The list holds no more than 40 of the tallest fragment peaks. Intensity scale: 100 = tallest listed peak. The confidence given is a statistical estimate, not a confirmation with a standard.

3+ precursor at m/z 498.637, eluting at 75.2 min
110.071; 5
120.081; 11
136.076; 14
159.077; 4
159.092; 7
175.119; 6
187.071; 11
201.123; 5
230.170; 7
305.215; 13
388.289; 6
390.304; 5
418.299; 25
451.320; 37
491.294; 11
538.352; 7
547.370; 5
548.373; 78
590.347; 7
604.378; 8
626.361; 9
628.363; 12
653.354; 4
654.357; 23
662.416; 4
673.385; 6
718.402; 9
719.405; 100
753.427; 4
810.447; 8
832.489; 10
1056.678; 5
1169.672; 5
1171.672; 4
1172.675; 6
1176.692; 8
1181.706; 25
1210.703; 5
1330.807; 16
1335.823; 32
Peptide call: [TMTpro]-LWDINPK[TMTpro]
Confidence in the match: 99%
Mods: a TMTpro tag on the N-terminus and a TMTpro tag on K7 | Formula: C58[13C]14H114N12[15N]4O17 | Matched intensity: 51% | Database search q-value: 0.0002 | Neutral mass: 1492.889 Da
Annotated peaks:
110.071; 5 "?"
120.081; 11 "?"
136.076; 14 "?"
159.077; 4 "?"
159.092; 7 "imm. W"
175.119; 6 "?"
187.071; 11 "?"
201.123; 5 "?"
230.170; 7 "?"
305.215; 13 "whole tag"
388.289; 6 "?"
390.304; 5 "a1"
418.299; 25 "b1"
451.320; 37 "y1"
491.294; 11 "?"
538.352; 7 "?"
547.370; 5 "?"
548.373; 78 "y2"
590.347; 7 "?"
604.378; 8 "b2"
626.361; 9 "?"
628.363; 12 "?"
653.354; 4 "?"
654.357; 23 "?"
662.416; 4 "y3"
673.385; 6 "?"
718.402; 9 "?"
719.405; 100 "b3"
753.427; 4 "?"
810.447; 8 "?"
832.489; 10 "b4"
1056.678; 5 "?"
1169.672; 5 "?"
1171.672; 4 "?"
1172.675; 6 "?"
1176.692; 8 "?"
1181.706; 25 "?"
1210.703; 5 "?"
1330.807; 16 "?"
1335.823; 32 "?"

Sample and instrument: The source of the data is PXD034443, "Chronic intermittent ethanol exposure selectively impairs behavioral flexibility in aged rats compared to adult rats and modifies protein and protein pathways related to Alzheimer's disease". Organism: Rattus norvegicus. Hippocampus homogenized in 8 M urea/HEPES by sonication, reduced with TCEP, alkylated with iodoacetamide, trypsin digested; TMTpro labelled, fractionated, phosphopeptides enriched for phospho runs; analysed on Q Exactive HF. The sample: material: hippocampus; time: young adult (8 weeks old at start); tmt mix: ethanol gavage and water gavage rats; fraction: 16. Enzymatic digestion was performed using trypsin. Data acquired on Q Exactive HF.